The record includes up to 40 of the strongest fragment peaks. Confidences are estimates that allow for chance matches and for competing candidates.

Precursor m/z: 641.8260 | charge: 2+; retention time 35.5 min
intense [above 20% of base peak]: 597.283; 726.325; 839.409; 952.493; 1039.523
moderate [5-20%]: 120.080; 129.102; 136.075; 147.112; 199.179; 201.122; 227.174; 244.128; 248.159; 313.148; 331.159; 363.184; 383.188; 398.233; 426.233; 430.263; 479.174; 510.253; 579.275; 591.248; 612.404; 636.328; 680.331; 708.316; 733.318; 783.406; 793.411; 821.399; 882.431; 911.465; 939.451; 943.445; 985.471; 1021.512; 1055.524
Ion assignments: 120.080 imm F, 129.102 y(1)-H2O, 147.112 y(1), 199.179 internal-LI-CO, 201.122 internal-SL, 227.174 internal-LI, 244.128 b(3), 248.159 y(2), 313.148 b(4)-H2O, 331.159 b(4), 363.184 y(3), 426.233 b(5)-H2O, 479.174 internal-ESFD, 510.253 y(4), 579.275 y(5)-H2O, 597.283 y(5), 708.316 y(6)-H2O, 726.325 y(6), 821.399 y(7)-H2O, 839.409 y(7), 952.493 y(8), 1021.512 y(9)-H2O, 1039.523 y(9)
Peptide: SGVSLIESFDTK
Reliability: 99%
Modifications: none | Elemental formula: C56H91N13O21 | Theoretical neutral mass: 1281.6452 Da | Precursor error: -6.1 ppm | Bonds covered: 9 of 11 | Stretches of unproven order: S1-V3

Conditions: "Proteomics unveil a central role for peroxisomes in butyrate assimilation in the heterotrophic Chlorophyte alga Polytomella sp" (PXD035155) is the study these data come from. Sample origin: Polytomella sp. SAG 198.80. Sample conditions: strain: SAG 198.80; material: cells; medium: HAP medium with acetate (1 gC/L); time: exponential growth phase. Protein cleavage by trypsin. The instrument used was Q Exactive HF.